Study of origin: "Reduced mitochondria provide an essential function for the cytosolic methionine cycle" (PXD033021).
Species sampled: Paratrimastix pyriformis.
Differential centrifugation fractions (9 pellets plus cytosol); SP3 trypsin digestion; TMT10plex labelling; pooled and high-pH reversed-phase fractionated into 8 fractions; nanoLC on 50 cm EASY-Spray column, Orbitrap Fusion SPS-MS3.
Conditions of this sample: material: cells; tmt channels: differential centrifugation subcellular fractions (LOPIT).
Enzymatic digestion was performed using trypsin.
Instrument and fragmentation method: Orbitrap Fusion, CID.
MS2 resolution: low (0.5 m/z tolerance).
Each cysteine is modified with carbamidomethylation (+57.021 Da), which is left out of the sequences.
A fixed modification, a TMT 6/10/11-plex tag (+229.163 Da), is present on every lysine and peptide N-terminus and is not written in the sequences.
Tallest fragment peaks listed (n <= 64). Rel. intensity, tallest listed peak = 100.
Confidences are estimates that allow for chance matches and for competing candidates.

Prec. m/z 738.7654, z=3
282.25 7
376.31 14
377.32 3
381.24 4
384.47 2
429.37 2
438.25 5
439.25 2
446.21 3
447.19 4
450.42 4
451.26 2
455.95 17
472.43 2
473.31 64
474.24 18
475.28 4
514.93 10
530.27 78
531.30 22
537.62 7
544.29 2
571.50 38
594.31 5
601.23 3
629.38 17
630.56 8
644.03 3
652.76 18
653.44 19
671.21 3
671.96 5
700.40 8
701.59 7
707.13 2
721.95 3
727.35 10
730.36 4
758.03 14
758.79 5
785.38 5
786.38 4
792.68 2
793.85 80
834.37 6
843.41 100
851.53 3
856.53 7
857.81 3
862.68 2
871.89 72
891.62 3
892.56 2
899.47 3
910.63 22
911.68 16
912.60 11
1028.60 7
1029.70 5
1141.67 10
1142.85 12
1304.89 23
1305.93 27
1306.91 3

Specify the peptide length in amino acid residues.
Residues: 17.

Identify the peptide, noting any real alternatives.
{"ELAADGIEIYPIAVGPK": "confident"}

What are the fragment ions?
376.31 is y1, 377.32 is y1 iso1, 455.95 is y7^2, 472.43 is b2, 473.31 is y2, 474.24 is y2 iso1, 514.93 is b8^2, 530.27 is y3, 531.30 is y3 iso1, 571.50 is b9^2, 629.38 is y4, 630.56 is y4 iso1, 644.03 is b10-H2O^2, 652.76 is b10^2, 700.40 is y5, 758.03 is b12^2, 793.85 is b13^2, 843.41 is b14^2, 871.89 is y15^2 or b15^2, 899.47 is b7, 910.63 is y7, 911.68 is y7 iso1, 1028.60 is b8, 1029.70 is b8 iso1, 1141.67 is b9